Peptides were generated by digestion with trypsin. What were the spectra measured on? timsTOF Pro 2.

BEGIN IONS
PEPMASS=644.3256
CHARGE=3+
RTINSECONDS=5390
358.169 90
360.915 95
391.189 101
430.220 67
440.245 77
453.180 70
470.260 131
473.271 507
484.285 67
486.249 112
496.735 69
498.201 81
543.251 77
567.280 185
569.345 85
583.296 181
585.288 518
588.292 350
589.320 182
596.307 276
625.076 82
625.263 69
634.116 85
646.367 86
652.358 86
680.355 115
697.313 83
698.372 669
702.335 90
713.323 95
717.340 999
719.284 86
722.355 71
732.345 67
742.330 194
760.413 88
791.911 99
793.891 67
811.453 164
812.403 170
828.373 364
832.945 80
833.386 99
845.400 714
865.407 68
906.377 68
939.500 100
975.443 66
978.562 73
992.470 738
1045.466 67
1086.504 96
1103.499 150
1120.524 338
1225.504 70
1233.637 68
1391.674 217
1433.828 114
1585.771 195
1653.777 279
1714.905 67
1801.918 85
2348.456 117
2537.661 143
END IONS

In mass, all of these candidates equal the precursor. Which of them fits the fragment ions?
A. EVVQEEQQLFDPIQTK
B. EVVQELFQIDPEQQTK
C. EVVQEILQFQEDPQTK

Answer: C (EVVQEILQFQEDPQTK). Matched fragment ions of the b and y series: 2 for A, 4 for B and 12 for C.

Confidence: near certain
Peaks accounted for: internal VQEI at 470.260, y4 at 473.271, y8++ at 496.735, b5-H2O at 567.280, b5 at 585.288, y5 at 588.292, b6-H2O at 680.355, b6 at 698.372, y6 at 717.340, y13-NH3++ at 793.891, b7 at 811.453, y7-NH3 at 828.373, y7 at 845.400, b8 at 939.500, y8-NH3 at 975.443, y8 at 992.470, y9-NH3 at 1103.499, y9 at 1120.524, y13-H2O at 1585.771, y15 at 1801.918